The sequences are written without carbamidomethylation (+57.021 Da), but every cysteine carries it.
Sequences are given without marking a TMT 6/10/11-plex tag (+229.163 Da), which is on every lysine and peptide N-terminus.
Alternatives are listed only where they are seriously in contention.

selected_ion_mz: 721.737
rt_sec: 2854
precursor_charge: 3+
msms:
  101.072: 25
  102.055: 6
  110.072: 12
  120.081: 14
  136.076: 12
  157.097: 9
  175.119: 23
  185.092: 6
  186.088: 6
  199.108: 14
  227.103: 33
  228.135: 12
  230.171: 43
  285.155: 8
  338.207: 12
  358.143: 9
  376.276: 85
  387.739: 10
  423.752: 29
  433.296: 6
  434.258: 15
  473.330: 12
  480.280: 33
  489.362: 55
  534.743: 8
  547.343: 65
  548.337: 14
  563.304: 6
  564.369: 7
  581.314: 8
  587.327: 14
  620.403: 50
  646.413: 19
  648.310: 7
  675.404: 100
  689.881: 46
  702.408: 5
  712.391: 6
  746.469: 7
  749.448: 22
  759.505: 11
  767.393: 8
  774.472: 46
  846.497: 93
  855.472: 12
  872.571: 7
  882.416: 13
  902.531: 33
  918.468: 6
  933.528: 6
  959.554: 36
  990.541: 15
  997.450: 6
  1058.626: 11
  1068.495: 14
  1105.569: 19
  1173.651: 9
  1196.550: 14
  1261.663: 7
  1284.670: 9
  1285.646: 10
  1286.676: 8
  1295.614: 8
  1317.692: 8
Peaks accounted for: [(376.276, "y1"), (489.362, "y2"), (620.403, "y3"), (749.448, "y4"), (846.497, "y5"), (423.752, "y5++"), (933.528, "y6"), (990.541, "y7"), (1105.569, "y8"), (1261.663, "y10"), (434.258, "b2"), (547.343, "b3"), (675.404, "b4"), (774.472, "b5"), (902.531, "b6"), (959.554, "b7"), (1058.626, "b8"), (1173.651, "b9"), (1317.692, "b11"), (157.097, "int. GV"), (185.092, "int. SP"), (186.088, "int. QG"), (199.108, "int. PE-CO"), (227.103, "int. PE"), (228.135, "int. QV"), (285.155, "int. VQG"), (358.143, "int. PEM"), (101.072, "Q immonium"), (102.055, "E immonium"), (120.081, "F immonium"), (230.171, "intact tag")]
Putative peptide: GFLQVQGVDGSPEMLK
Probability correct: 99%
Could also be: none found
Modified residues: only the fixed ones | Calculated mass: 2162.1811 Da | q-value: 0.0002 | Protein: RCG21708, isoform CRA_a (Mettl27, A6J0G7) | Species: Rattus norvegicus | Neutral mass: 2162.189 Da | Stretches of unproven order: G1-F2

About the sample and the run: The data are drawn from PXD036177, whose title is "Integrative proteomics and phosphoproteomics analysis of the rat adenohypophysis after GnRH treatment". Organism of origin: Rattus norvegicus. The sample: material: adenohypophysis; multiplexed conditions: negative control and GnRH (gonadorelin) treated. The digestion used trypsin. The spectra come from Q Exactive HF, and fragmentation was by HCD.